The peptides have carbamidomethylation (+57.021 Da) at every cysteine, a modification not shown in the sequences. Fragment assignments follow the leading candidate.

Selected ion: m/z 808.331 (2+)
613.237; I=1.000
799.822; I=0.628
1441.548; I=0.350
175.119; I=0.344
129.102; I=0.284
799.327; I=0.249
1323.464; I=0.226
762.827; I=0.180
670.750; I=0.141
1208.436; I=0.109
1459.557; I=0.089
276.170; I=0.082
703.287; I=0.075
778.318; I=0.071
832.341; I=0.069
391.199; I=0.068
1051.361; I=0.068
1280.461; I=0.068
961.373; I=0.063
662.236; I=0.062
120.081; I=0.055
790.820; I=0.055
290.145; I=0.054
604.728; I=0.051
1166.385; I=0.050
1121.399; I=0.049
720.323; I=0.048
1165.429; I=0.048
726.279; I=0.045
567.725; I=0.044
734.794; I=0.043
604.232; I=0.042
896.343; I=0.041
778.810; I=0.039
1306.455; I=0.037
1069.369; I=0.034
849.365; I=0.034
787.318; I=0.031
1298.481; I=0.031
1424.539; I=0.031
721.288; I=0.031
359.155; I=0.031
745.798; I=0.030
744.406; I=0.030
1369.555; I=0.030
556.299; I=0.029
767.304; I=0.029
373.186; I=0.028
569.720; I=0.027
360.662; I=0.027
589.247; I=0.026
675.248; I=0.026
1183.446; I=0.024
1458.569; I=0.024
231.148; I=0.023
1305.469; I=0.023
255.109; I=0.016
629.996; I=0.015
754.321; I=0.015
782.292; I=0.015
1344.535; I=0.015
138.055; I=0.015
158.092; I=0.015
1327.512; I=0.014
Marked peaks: 613.237 [y9++]; 799.822 [precursor-NH3++]; 1441.548 [b11]; 175.119 [y1]; 799.327 [precursor-H2O++]; 1323.464 [y10-NH3]; 670.750 [y10++]; 1208.436 [y9-NH3]; 276.170 [b2]; 703.287 [y5-NH3]; 832.341 [y6-NH3]; 391.199 [b3]; 961.373 [y7-NH3]; 662.236 [y10-NH3++]; 120.081 [immonium F]; 290.145 [y2]; 604.728 [y9-NH3++]; 1121.399 [y8-NH3]; 720.323 [y5]; 726.279 [y11-NH3++]; 734.794 [y11++]; 604.232 [y9-H2O++]; 896.343 [b7]; 849.365 [y6]; 767.304 [b6]; 373.186 [b3-H2O]; 569.720 [y8++]; 589.247 [y4-NH3]; 158.092 [y1-NH3]
Peptide matches: {"FKDSCEENCRDR": "high"}
Modifications: only the fixed ones | Elemental formula: C62H98N22O25S2 | Theoretical neutral mass: 1614.6515 Da | Intensity explained: 72% | Cleavages seen: 8 of 11 | From protein: Integrin beta (MEDL_31257, A0A8S3S6M3) | Residues: 403-414 | Organism: Mytilus edulis | Measured neutral mass: 1614.647 Da | Stretches of unproven order: C5-E6, N8-R10

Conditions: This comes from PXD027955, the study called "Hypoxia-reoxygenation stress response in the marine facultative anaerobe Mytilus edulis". The sample analysed here came from Mytilus edulis. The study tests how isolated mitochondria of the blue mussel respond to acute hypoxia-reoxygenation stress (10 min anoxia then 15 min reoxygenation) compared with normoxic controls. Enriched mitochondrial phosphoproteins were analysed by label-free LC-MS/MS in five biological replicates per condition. Sample conditions: material: digestive gland mitochondria; extract: phosphoprotein enrichment; treatment: hypoxia-reoxygenation (10 min anoxia, 15 min reoxygenation). The enzyme used for digestion was trypsin. The instrument used was Q Exactive.